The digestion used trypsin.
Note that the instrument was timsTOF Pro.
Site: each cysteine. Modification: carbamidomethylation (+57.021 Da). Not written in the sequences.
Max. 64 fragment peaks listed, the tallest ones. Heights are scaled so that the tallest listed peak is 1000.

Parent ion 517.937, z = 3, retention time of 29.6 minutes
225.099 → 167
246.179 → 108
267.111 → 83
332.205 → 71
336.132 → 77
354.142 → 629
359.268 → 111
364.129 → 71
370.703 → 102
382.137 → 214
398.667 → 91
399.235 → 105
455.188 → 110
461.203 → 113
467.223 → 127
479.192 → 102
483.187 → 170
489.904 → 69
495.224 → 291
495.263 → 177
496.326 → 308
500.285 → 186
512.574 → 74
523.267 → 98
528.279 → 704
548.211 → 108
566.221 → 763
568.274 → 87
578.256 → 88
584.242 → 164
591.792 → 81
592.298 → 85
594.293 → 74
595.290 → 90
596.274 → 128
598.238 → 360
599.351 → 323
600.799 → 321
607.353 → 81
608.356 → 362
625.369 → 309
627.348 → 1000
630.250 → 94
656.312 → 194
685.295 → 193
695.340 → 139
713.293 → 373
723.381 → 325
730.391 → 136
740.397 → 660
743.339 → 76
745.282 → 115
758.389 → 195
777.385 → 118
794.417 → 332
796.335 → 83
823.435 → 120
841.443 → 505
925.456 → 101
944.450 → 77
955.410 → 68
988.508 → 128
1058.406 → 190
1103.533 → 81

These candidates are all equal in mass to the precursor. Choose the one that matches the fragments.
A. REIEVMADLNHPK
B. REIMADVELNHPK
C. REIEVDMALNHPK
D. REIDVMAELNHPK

A
Counting the matched b and y ions gives 10 for A, 4 for B, 7 for C and 4 for D.

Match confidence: 99%
Fragment annotation:
- 399.235: b3
- 495.263: y4
- 500.285: a4
- 528.279: b4
- 599.351: a5
- 608.356: y5
- 627.348: b5
- 723.381: y6
- 730.391: a6
- 758.389: b6
- 777.385: y7-NH3
- 794.417: y7
- 925.456: y8
- 944.450: b8